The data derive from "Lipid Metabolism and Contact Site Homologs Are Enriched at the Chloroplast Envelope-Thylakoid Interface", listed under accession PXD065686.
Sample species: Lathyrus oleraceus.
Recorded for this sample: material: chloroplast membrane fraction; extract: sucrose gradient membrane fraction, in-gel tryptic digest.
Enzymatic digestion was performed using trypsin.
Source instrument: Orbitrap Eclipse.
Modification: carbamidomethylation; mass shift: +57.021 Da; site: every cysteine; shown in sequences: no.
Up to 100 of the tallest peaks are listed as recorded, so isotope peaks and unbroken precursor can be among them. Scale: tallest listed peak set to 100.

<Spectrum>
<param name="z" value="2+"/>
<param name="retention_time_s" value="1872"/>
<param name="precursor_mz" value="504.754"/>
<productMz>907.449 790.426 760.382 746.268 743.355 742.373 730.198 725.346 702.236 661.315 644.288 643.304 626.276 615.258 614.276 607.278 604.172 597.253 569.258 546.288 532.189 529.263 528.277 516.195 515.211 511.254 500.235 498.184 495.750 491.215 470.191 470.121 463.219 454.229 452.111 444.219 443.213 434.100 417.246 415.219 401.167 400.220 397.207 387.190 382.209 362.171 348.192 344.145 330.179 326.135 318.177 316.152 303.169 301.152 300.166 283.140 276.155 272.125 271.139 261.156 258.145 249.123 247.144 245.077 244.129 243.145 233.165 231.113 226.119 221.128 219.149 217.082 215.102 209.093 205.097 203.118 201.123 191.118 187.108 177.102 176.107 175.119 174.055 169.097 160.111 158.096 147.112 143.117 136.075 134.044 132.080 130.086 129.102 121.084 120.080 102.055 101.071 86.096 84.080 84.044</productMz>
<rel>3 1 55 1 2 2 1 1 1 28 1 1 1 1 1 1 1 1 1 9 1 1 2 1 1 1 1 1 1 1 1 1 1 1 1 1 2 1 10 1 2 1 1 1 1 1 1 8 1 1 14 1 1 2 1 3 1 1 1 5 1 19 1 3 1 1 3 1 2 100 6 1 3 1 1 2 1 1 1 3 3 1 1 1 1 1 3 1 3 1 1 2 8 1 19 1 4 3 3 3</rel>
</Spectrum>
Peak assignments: 221.13 a(2) | 760.38 y(7) | 661.32 y(6) | 249.12 b(2) | 120.08 imm F | 318.18 y(3) | 417.25 y(4) | 546.29 y(5) | 129.10 y(1)-H2O | 344.15 int VDE | 219.15 int FV-CO | 261.16 y(2) | 147.11 y(1) | 84.08 imm K-NH3 | 907.45 y(8) | 245.08 int DE | 84.04 imm E-H2O | 215.10 int VD | 130.09 y(1)-NH3 | 528.28 y(5)-H2O | 743.36 y(7)-NH3 | 742.37 y(7)-H2O | 443.21 int VDEV | 301.15 y(3)-NH3 | 401.17 int DEVG | 644.29 y(6)-NH3 | 244.13 y(2)-NH3 | 247.14 int FV | 400.22 y(4)-NH3 | 102.06 imm E | 643.30 y(6)-H2O | 348.19 b(3) | 231.11 b(2)-H2O | 187.11 int VD-CO | 121.08 imm F+i | 444.22 int VDEV+i | 271.14 int VGN | 217.08 int DE-CO | 243.15 y(2)-H2O | 362.17 int FVD | 491.22 int FVDE | 454.23 y(8)²⁺ | 463.22 b(4) | 529.26 y(5)-NH3 | 495.75 p-H2O²⁺ | 330.18 b(3)-H2O | 326.14 int VDE-H2O | 300.17 y(3)-H2O
Best match: TFVDEVGNK
Match confidence: 0.99
Runners-up: none found
Modified residues: none
Elemental formula: C44H69N11O16
Matched intensity: 86%
Backbone bonds with an ion: 8 of 8
Protein match: Protein COFACTOR ASSEMBLY OF COMPLEX C SUBUNIT B ccb1 (KIW84_033119, A0A9D4Y0G2)
Protein positions: 109-117
Species: Pisum sativum
Observed mass: 1007.493 Da
Residues the ladder does not order: none